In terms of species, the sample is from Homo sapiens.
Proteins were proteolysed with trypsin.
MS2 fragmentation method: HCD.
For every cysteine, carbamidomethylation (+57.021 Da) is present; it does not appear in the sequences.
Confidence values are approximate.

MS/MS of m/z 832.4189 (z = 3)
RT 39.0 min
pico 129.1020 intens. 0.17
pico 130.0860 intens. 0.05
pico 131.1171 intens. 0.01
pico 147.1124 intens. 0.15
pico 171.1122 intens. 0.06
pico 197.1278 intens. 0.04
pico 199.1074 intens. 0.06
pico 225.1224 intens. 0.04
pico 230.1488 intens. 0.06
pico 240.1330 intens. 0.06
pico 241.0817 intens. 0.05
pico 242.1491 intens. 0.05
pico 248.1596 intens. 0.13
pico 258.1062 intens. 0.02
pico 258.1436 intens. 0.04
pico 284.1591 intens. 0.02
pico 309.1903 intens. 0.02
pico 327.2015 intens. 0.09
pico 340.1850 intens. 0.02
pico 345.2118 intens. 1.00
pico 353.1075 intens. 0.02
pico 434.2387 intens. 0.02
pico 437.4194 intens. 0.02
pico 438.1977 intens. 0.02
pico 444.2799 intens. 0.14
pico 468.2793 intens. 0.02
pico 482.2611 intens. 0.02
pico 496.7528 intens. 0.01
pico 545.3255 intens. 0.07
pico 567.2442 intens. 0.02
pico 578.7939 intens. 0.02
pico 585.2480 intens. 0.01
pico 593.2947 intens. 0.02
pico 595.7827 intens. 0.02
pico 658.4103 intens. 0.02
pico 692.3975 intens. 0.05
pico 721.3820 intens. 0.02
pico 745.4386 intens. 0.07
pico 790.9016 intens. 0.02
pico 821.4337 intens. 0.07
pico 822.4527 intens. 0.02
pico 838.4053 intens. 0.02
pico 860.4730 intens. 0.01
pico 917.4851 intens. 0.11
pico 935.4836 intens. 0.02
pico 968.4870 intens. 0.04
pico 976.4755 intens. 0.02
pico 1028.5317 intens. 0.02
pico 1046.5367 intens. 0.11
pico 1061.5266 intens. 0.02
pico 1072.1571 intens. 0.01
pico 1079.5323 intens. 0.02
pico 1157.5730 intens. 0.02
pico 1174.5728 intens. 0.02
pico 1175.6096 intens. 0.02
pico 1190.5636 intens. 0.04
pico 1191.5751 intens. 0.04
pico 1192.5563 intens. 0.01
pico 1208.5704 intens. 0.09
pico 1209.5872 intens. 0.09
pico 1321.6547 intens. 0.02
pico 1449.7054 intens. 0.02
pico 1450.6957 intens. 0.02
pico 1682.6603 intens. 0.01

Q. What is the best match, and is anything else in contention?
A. [Gln->pyro-Glu]-QLEKPLENGSELQEGDSLTVPTK
Conf.: 0.99

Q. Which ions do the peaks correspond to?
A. 147.11 -> y_1, 248.16 -> y_2, 345.21 -> y_3, 444.28 -> y_4, 545.33 -> y_5, 658.41 -> y_6, 745.44 -> y_7, 860.47 -> y_8, 917.49 -> y_9, 1046.54 -> y_10, 1174.57 -> y_11, 225.12 -> b_2, 482.26 -> b_4, 692.40 -> b_6, 821.43 -> b_7, 935.48 -> b_8, 496.75 -> b_9^2, 1079.53 -> b_10, 1208.57 -> b_11, 1321.65 -> b_12, 1449.71 -> b_13, 129.10 -> y_1-18, 130.09 -> y_1-17, 230.15 -> y_2-18, 327.20 -> y_3-18, 1028.53 -> y_10-18, 1157.57 -> y_11-17, 578.79 -> y_11-18^2, 1061.53 -> b_10-18, 1190.56 -> b_11-18, 595.78 -> b_11-18^2, 197.13 -> a_2, 171.11 -> internal PT-28, 199.11 -> internal PT, 240.13 -> internal EK-18, 242.15 -> internal LQ, 258.11 -> internal QE, 258.14 -> internal EK, 340.19 -> internal PLE, 468.28 -> internal LEKP, 1191.58 -> b_11-18 iso1

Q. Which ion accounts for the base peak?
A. Identity of m/z 345.2118: y_3 - the last 3 residues (PTK), charge 1+.

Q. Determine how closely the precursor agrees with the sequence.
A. Error -3.6 ppm vs. calculated m/z 832.4219.

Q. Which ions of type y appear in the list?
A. y1, y2, y3, y4, y5, y6, y7, y8, y9, y10 and y11.

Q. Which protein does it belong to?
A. Uncharacterized protein C12orf50 (C12orf50, Q8NA57), residues 147 to 169.